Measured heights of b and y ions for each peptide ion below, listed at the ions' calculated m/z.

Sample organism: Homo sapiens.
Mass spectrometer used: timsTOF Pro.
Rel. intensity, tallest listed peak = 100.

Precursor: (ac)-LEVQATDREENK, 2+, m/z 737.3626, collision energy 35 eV
(261.156) 30 (y2+)
(285.145) 60 (b2+)
(384.213) 21 (b3+)
(512.271) 35 (b4+)
(583.309) 8 (b5+)
(675.342) 100 (y5+)
(891.417) 38 (y7+)
(962.454) 8 (y8+)
(1090.512) 48 (y9+)
(1189.581) 41 (y10+)
(1327.612) 10 (b11+)

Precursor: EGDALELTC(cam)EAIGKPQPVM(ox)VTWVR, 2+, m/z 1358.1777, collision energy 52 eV
(561.314) 74 (y4+)
(615.262) 77 (b6+)
(829.394) 58 (b8+)
(1189.504) 52 (b11+)
(1228.651) 80 (y10+)
(1302.588) 38 (b12+)
(1359.610) 97 (b13+)
(1413.767) 100 (y12+)
(1487.705) 23 (b14+)

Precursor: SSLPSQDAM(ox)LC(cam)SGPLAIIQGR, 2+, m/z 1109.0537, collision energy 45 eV
(232.140) 75 (y2+)
(360.199) 94 (y3+)
(385.208) 72 (b4+)
(473.283) 58 (y4+)
(586.367) 100 (y5+)
(600.299) 63 (b6+)
(657.404) 41 (y6+)
(715.326) 56 (b7+)
(786.363) 67 (b8+)
(867.541) 59 (y8+)
(924.562) 70 (y9+)
(933.398) 59 (b9+)
(1011.595) 23 (y10+)
(1046.482) 50 (b10+)
(1171.625) 11 (y11+)
(1206.513) 42 (b11+)
(1284.709) 50 (y12+)
(1293.545) 45 (b12+)
(1431.745) 44 (y13+)
(1502.782) 36 (y14+)

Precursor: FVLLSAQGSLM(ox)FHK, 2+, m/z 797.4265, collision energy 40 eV
(247.144) 77 (b2+)
(284.172) 71 (y2+)
(360.228) 54 (b3+)
(473.312) 57 (b4+)
(560.344) 100 (b5+)
(691.360) 45 (y5+)
(778.392) 23 (y6+)
(835.413) 79 (y7+)
(963.472) 91 (y8+)
(1034.509) 80 (y9+)
(1121.541) 48 (y10+)
(1234.625) 70 (y11+)

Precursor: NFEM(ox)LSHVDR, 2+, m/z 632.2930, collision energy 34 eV
(262.119) 23 (b2+)
(290.146) 28 (y2+)
(389.214) 73 (y3+)
(391.161) 43 (b3+)
(526.273) 62 (y4+)
(538.197) 27 (b4+)
(613.305) 57 (y5+)
(651.281) 19 (b5+)
(726.389) 100 (y6+)
(873.425) 20 (y7+)
(974.440) 6 (b8+)
(1002.467) 45 (y8+)

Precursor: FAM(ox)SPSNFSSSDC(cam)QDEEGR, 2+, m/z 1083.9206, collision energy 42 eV
(361.183) 26 (y3+)
(366.148) 33 (b3+)
(453.180) 32 (b4+)
(490.226) 100 (y4+)
(550.233) 17 (b5+)
(605.253) 41 (y5+)
(637.265) 31 (b6+)
(733.311) 15 (y6+)
(751.308) 17 (b7+)
(893.342) 22 (y7+)
(898.376) 31 (b8+)
(985.408) 7 (b9+)
(1008.369) 7 (y8+)
(1095.401) 29 (y9+)
(1182.433) 23 (y10+)
(1269.465) 6 (y11+)